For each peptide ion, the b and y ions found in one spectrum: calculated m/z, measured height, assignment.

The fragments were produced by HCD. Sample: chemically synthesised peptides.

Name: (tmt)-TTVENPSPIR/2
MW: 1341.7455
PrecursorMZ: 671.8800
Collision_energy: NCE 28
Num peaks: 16
175.119 100 y1
331.218 68 b1
385.256 21 y3
432.266 31 b2
472.288 4 y4
531.334 34 b3
569.341 43 y5
660.377 95 b4
683.383 95 y6
774.419 58 b5
812.426 18 y7
871.472 2 b6
911.495 10 y8
958.504 41 b7
1012.542 32 y9
1168.641 23 b9

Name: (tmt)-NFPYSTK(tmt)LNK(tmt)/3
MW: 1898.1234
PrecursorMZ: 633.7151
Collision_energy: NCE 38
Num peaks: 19
344.213 100 b1
376.276 32 y1
480.834 12 y4^2
490.319 27 y2
491.282 61 b2
531.358 10 y5^2
574.874 20 y6^2
588.334 2 b3
603.403 22 y3
648.871 17 b7^2
656.405 10 y7^2
704.932 83 y8^2
751.398 7 b4
762.435 7 b9^2
778.466 29 y9^2
838.430 5 b5
960.661 2 y4
1061.708 2 y5
1148.740 2 y6

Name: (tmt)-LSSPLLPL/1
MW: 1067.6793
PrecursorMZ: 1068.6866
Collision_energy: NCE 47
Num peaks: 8
229.155 24 y2
343.254 99 b1
430.286 100 b2
455.323 2 y4
517.318 79 b3
552.376 10 y5
614.371 6 b4
727.455 5 b5

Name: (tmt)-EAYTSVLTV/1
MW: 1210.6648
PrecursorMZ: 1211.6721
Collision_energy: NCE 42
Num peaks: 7
219.134 2 y2
359.213 100 b1
430.250 82 b2
593.313 47 b3
694.361 31 b4
781.393 24 b5
880.461 3 b6

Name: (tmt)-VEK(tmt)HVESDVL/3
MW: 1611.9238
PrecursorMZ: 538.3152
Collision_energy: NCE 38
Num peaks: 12
132.102 10 y1
231.170 5 y2
329.239 2 b1
408.273 20 b3^2
458.281 4 b2
476.803 85 b4^2
526.337 19 b5^2
590.858 14 b6^2
634.374 5 b7^2
691.888 100 b8^2
741.422 3 b9^2
815.539 1 b3

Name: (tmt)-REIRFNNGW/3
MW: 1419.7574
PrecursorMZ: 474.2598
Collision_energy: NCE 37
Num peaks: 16
193.639 22 b1^2
205.097 62 y1
258.161 23 b2^2
262.119 42 y2
314.703 7 b3^2
376.162 3 y3
386.271 12 b1
392.753 18 b4^2
466.287 28 b5^2
523.309 72 b6^2
580.330 100 b7^2
608.841 65 b8^2
628.398 10 b3
793.374 5 y6
906.458 15 y7
1035.501 7 y8

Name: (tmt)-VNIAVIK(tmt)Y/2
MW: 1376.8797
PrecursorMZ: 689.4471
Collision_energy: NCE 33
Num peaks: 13
329.239 100 b1
443.282 53 b2
539.339 54 y2
556.366 55 b3
598.910 97 b7^2
627.403 55 b4
652.423 50 y3
726.471 61 b5
751.492 37 y4
822.529 64 y5
839.555 34 b6
935.613 17 y6
1049.656 67 y7

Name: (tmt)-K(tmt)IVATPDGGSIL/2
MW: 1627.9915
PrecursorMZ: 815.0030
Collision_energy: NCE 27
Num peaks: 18
245.186 5 y2
446.261 1 y5
587.428 3 b1
592.376 55 b7^2
620.887 7 b8^2
649.398 14 b9^2
658.341 26 y7
692.914 82 b10^2
700.512 3 b2
749.456 100 b11^2
759.388 7 y8
799.581 7 b3
830.425 3 y9
870.618 10 b4
971.665 21 b5
1183.745 2 b7
1297.788 1 b9
1384.820 3 b10

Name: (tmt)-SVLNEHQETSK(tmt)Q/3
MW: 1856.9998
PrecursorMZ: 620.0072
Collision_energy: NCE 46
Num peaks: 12
317.202 46 b1
416.271 80 b2
455.253 20 b6^2
504.334 13 y2
529.355 65 b3
591.366 15 y3
643.398 100 b4
692.414 28 y4
772.440 79 b5
821.457 15 y5
909.499 9 b6
949.515 11 y6